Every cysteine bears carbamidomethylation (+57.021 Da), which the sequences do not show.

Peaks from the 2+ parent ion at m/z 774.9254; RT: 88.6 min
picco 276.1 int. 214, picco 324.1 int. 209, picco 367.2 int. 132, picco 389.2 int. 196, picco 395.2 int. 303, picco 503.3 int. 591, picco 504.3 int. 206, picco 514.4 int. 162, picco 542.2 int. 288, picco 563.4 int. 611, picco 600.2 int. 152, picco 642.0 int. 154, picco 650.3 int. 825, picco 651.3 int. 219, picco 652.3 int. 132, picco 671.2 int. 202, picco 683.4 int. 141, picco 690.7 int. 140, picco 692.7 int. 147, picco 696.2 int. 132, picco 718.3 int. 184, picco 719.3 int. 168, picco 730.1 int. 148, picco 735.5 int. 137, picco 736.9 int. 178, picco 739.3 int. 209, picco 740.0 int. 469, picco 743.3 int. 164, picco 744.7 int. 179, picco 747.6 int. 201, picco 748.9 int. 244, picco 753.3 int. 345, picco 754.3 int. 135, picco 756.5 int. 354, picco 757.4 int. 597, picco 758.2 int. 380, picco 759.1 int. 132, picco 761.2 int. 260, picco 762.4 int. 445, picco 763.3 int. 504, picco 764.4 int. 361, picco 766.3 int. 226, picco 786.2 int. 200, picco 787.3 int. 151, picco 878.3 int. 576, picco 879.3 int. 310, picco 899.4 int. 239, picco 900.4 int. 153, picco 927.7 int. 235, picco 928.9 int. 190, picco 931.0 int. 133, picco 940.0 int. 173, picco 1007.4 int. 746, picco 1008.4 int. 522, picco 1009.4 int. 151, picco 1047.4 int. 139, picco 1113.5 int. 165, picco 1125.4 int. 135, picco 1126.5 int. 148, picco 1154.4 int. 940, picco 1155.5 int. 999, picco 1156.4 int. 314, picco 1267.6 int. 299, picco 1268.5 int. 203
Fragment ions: 1154.4 = y9, 650.3 = y5, 1007.4 = y8, 503.3 = y4, 878.3 = y7, 1008.4 = y8 iso1, 763.3 = y6, 879.3 = y7 iso1, 395.2 = b4, 1267.6 = y10, 542.2 = b5, 899.4 = b8, 651.3 = y5 iso1, 276.1 = y2, 739.3 = y12^2, 1268.5 = y10 iso1, 671.2 = b6, 786.2 = b7, 389.2 = y3, 900.4 = b8 iso1, 690.7 = y11^2, 367.2 = a4
Top candidate: APLLFEDIFNITR
Assignment confidence: high, 99%
Mods: none
Error: +0.9 ppm
Share of listed intensity explained: 44%
Bond coverage: 11 of 12
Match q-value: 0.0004
Neutral mass: 1547.836 Da

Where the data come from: Peptides were produced with trypsin as the protease. Fragmented by CID. Fragment masses are of low resolution, good to about 0.5 m/z.